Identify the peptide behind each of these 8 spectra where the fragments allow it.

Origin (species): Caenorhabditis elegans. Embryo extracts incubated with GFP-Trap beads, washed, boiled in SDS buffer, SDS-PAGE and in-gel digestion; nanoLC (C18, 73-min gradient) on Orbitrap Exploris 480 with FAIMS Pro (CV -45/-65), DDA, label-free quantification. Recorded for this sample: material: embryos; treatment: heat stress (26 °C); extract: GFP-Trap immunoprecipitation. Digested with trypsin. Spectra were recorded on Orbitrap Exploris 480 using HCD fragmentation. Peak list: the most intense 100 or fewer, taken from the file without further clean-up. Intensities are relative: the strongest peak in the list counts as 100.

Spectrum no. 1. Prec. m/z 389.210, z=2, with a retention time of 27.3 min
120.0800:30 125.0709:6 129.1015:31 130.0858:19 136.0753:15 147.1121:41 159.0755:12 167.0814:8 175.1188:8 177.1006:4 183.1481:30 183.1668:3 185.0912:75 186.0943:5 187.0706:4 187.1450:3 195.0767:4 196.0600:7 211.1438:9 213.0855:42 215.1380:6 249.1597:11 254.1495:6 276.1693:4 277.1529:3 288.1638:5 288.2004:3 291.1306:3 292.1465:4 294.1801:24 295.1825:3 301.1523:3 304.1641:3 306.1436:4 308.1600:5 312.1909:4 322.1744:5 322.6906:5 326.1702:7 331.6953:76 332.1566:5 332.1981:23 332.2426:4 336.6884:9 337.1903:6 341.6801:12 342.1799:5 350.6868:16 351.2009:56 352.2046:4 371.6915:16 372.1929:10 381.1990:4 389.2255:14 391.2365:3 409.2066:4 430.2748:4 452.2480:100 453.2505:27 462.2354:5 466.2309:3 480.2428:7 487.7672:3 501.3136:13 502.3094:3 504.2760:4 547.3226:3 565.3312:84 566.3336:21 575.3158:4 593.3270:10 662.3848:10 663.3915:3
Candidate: DPITGFK
Match confidence: confident
Could also be: n/a
Modified residues: none | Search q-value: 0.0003
Marked peaks: 120.0800: immonium F, 129.1015: y1-H2O, 130.0858: y1-NH3, 147.1121: y1, 159.0755: int. TG, 183.1481: int. PI-CO, 185.0912: a2, 186.0943: a2 isotope, 187.1450: int. IT-CO, 195.0767: b2-H2O, 211.1438: int. PI, 213.0855: b2, 215.1380: int. IT, 276.1693: y2-H2O, 277.1529: y2-NH3, 294.1801: y2, 295.1825: y2 isotope, 306.1436: int. TGF, 308.1600: b3-H2O, 312.1909: int. PIT, 322.6906: y6-H2O 2+, 326.1702: b3, 331.6953: y6 2+, 332.1981: y6 2+ isotope, 351.2009: y3, 352.2046: y3 isotope, 409.2066: b4-H2O, 452.2480: y4, 453.2505: y4 isotope, 466.2309: b5-H2O, 547.3226: y5-H2O, 565.3312: y5, 566.3336: y5 isotope, 662.3848: y6, 663.3915: y6 isotope

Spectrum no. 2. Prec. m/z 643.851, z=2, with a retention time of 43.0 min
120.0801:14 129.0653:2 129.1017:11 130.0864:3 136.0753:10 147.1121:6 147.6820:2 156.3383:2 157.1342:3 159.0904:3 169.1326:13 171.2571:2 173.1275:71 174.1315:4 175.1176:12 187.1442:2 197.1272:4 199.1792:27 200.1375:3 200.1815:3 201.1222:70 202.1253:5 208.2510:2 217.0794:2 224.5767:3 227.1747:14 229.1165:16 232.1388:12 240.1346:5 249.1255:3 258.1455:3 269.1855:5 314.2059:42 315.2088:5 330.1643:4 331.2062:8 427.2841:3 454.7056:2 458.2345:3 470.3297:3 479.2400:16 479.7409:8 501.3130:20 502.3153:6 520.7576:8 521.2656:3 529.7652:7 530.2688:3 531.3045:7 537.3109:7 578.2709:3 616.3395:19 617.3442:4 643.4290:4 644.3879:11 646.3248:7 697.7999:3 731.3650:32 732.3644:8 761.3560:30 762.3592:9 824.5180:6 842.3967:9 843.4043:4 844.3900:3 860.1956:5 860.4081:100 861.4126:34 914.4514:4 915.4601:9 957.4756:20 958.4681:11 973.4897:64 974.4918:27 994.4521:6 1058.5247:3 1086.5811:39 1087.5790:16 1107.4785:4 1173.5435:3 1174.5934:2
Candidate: SILIEDDGLVGR
Match confidence: confident
Could also be: n/a
Modified residues: none | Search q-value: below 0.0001
Marked peaks: 173.1275: a2, 174.1315: a2 isotope, 175.1176: y1, 199.1792: int. IL-CO, 200.1815: int. IL-CO isotope, 201.1222: b2, 202.1253: b2 isotope, 227.1747: int. IL, 232.1388: y2, 314.2059: b3, 315.2088: b3 isotope, 331.2062: y3, 427.2841: b4, 501.3130: y5, 502.3153: y5 isotope, 616.3395: y6, 617.3442: y6 isotope, 731.3650: y7, 732.3644: y7 isotope, 842.3967: y8-H2O, 843.4043: y8-H2O isotope, 860.4081: y8, 861.4126: y8 isotope, 973.4897: y9, 974.4918: y9 isotope, 1086.5811: y10, 1087.5790: y10 isotope

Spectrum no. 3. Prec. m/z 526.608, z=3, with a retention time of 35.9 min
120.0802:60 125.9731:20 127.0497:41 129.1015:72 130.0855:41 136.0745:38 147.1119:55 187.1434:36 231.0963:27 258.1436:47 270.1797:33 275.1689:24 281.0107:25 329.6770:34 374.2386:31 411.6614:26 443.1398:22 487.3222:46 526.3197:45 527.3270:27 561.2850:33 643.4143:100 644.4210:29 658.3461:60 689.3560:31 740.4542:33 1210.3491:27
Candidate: ITEESDM[+15.9949]LGVIVQK
Match confidence: probable
Could also be: n/a
Modified residues: oxidation on M7 | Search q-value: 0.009
Marked peaks: 129.1015: y1-H2O, 130.0855: y1-NH3, 147.1119: y1, 187.1434: a2, 258.1436: y2-NH3, 270.1797: int. LGV, 275.1689: y2, 374.2386: y3, 487.3222: y4, 643.4143: y6, 644.4210: y6 isotope

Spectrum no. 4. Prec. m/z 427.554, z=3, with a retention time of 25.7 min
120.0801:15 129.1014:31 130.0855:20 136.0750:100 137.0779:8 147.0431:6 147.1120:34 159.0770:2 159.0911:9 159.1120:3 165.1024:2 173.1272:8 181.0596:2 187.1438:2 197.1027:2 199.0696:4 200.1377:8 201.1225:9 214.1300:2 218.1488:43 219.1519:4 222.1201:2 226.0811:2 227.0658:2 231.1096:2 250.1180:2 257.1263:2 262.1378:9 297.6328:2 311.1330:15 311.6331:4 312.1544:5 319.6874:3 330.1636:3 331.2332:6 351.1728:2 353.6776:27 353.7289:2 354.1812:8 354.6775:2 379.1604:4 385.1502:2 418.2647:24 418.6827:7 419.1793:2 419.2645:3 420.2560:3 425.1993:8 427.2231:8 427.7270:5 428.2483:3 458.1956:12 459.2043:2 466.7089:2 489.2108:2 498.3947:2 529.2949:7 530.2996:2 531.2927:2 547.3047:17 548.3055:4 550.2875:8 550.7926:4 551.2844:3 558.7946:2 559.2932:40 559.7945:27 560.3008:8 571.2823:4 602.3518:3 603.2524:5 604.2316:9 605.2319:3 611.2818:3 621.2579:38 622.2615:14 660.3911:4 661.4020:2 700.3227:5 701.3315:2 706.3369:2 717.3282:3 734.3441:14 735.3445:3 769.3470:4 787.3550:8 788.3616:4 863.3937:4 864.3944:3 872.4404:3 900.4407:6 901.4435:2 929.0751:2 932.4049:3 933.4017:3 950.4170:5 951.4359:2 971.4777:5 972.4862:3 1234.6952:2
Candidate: YGREDLESIAK
Match confidence: confident
Could also be: n/a
Modified residues: none | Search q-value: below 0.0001
Marked peaks: 129.1014: y1-H2O, 130.0855: y1-NH3, 136.0750: immonium Y, 137.0779: immonium Y isotope, 147.1120: y1, 200.1377: y2-H2O, 201.1225: y2-NH3, 214.1300: int. GR, 218.1488: y2, 219.1519: y2 isotope, 311.1330: b5 2+, 311.6331: b5 2+ isotope, 312.1544: int. LES-H2O, 330.1636: int. LES, 331.2332: y3, 418.2647: y4, 419.2645: y4 isotope, 458.1956: int. GRED, 466.7089: b8-H2O 2+, 489.2108: b4-NH3, 529.2949: y5-H2O, 530.2996: y5-H2O isotope, 547.3047: y5, 548.3055: y5 isotope, 550.2875: y10-H2O 2+, 550.7926: y10-H2O 2+ isotope, 559.2932: y10 2+, 559.7945: y10 2+ isotope, 560.3008: y10 2+ 2nd isotope, 603.2524: b5-H2O, 604.2316: b5-NH3, 605.2319: b5-NH3 isotope, 621.2579: b5, 622.2615: b5 isotope, 660.3911: y6, 734.3441: b6, 735.3445: b6 isotope, 863.3937: b7, 864.3944: b7 isotope, 932.4049: b8-H2O, 933.4017: b8-H2O isotope, 950.4170: b8

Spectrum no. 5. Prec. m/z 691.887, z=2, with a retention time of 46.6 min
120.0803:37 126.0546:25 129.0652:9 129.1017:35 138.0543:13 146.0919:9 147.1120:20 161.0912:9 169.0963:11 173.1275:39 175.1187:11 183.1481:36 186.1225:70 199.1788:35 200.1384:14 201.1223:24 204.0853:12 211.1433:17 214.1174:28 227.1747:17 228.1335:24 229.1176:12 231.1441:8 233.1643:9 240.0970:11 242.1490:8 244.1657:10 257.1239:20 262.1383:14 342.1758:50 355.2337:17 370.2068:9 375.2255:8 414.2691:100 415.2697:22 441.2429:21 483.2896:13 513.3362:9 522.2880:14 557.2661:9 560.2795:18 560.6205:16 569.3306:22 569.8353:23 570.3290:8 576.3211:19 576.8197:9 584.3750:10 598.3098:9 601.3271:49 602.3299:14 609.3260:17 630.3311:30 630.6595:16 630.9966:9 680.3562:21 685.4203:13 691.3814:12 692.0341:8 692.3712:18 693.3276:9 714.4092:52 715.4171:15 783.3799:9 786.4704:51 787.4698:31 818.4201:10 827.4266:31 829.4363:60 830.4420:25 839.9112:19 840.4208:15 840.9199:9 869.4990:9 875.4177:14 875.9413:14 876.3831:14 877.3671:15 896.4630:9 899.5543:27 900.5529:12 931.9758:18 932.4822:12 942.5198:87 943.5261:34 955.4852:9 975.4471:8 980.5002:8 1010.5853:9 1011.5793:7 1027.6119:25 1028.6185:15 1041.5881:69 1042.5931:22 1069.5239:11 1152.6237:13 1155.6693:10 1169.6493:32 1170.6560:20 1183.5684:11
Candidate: NVQVIDLPSIER
Match confidence: confident
Could also be: n/a
Modified residues: none | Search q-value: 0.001
Marked peaks: 175.1187: y1, 186.1225: a2, 214.1174: b2, 342.1758: b3, 441.2429: b4, 576.3211: y10-H2O 2+, 576.8197: y10-H2O 2+ isotope, 601.3271: y5, 602.3299: y5 isotope, 714.4092: y6, 715.4171: y6 isotope, 829.4363: y7, 830.4420: y7 isotope, 942.5198: y8, 943.5261: y8 isotope, 1041.5881: y9, 1042.5931: y9 isotope, 1152.6237: y10-NH3, 1169.6493: y10, 1170.6560: y10 isotope

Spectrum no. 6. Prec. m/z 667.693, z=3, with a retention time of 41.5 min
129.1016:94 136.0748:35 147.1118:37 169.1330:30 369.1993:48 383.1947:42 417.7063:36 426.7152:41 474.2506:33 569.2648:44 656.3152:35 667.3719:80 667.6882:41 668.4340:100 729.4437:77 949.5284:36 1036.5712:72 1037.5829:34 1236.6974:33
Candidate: KTDSHPVSLSGYGVELAIK
Match confidence: probable
Could also be: n/a
Modified residues: none | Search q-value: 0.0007
Marked peaks: 129.1016: y1-H2O, 136.0748: immonium Y, 147.1118: y1, 383.1947: b7 2+, 417.7063: b8-H2O 2+, 426.7152: b8 2+, 474.2506: b9-H2O 2+, 569.2648: b5, 656.3152: b13-H2O 2+, 667.6882: precursor 3+, 729.4437: y7, 949.5284: y9, 1036.5712: y10, 1037.5829: y10 isotope, 1236.6974: y12

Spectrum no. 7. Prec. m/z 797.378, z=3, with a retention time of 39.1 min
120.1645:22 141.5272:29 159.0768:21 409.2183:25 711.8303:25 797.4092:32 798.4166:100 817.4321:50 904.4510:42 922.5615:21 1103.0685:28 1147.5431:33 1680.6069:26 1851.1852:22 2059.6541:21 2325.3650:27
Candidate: GEPDKQMPFNVNESPQFAAQR
Match confidence: possible
Could also be: n/a
Marked peaks: 159.0768: a2, 409.2183: y7 2+, 817.4321: y7, 904.4510: y8, 1147.5431: y10

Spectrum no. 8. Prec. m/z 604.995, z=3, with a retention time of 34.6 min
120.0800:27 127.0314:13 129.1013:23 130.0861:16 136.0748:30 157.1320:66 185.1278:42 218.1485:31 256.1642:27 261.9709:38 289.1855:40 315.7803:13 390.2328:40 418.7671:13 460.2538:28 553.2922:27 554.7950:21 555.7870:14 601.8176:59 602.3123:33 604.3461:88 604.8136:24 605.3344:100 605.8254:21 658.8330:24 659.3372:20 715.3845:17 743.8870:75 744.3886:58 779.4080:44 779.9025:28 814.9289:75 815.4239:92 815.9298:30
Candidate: AIAAGLNPADVGTRPAYR
Match confidence: probable
Could also be: n/a
Modified residues: none | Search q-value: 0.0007
Marked peaks: 136.0748: immonium Y, 157.1320: a2, 185.1278: b2, 256.1642: b3, 460.2538: y8 2+, 553.2922: y10 2+, 601.8176: y11 2+, 658.8330: y12 2+, 659.3372: y12 2+ isotope, 715.3845: y13 2+, 743.8870: y14 2+, 744.3886: y14 2+ isotope, 779.4080: y15 2+, 779.9025: y15 2+ isotope, 814.9289: y16 2+, 815.4239: y16 2+ isotope, 815.9298: y16 2+ 2nd isotope